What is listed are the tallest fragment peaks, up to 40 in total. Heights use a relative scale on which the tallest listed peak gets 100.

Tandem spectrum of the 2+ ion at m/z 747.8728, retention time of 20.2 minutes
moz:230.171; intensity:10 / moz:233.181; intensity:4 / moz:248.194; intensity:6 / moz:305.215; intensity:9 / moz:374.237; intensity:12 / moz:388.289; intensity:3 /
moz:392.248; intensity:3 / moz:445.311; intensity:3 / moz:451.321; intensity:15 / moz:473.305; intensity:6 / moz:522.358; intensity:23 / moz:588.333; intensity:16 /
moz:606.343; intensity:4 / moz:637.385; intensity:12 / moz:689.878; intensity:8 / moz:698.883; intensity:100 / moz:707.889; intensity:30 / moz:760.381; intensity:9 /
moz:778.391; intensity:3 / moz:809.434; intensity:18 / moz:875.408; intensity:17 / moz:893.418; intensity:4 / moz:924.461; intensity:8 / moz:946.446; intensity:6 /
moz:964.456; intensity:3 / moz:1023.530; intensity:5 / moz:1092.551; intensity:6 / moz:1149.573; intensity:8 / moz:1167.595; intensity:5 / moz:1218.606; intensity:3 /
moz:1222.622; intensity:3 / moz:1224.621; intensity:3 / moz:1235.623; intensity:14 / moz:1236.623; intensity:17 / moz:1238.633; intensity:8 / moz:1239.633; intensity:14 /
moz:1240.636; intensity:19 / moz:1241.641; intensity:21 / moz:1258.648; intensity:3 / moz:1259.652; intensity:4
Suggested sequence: [TMTpro]-S[Phospho]VDGDDAK[TMTpro] (prob. 0.99)
Mods: a TMTpro tag on the N-terminus, phosphorylation on S1 and a TMTpro tag on K8; Chemical formula: C47[13C]14H102N11[15N]4O25P; Mass error: +3.4 ppm; Intensity explained: 53%; Cleavages seen: 6 of 7; Taxon: Mus musculus; Neutral mass: 1493.731 Da; Order taken from the database: G4-D5
Matched peaks: tag ion at 305.215; y1 at 451.321; b2-H3PO4 at 473.305; y2 at 522.358; b3-H3PO4 at 588.333; y3 at 637.385; parent-H3PO4^2+ at 698.883; b5-H3PO4 at 760.381; y5 at 809.434; b6-H3PO4 at 875.408; y6 at 924.461; b7-H3PO4 at 946.446; y7 at 1023.530

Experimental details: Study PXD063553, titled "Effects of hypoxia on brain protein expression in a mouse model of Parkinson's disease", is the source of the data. The sample comes from Mus musculus. Experimental condition: strain: C57BL/6J; material: substantia nigra; extract: phosphopeptide enrichment (Fe-NTA); method: TMTpro multiplex, Orbitrap LC-MS/MS; mixed conditions: alpha-synuclein monomer or preformed fibril injection, normoxia (21% oxygen) or hypoxia (11% oxygen). The digesting enzyme was trypsin. The experiment used HCD for fragmentation.